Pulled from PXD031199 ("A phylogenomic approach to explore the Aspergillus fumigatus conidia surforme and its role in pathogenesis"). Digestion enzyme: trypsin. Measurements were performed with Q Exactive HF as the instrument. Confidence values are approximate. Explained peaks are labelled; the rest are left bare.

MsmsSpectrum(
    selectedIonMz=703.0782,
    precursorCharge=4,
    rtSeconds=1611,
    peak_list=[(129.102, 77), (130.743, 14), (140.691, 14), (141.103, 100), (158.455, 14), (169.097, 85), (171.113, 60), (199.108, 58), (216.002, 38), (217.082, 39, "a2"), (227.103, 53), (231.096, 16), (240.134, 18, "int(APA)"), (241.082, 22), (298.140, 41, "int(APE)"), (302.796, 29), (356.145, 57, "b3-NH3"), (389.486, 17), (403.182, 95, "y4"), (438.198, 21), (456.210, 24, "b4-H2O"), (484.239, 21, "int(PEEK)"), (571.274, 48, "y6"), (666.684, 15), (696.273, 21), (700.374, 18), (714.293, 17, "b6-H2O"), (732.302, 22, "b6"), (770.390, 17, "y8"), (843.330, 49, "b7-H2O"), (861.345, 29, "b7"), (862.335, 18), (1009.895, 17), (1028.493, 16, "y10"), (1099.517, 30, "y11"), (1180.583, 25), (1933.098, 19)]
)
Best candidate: EDKTEEEPTPAPEEKAEEAKPAPAES
How sure: 90%
Lower-ranked matches: none
Mods: none | Calculated monoisotopic mass: 2808.2825 Da | Mass error: +0.4 ppm | Share of listed intensity explained: 41% | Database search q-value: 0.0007 | Stretches of unproven order: E1-E6, P8-K15, A19-K20, P21-A22, P23-S26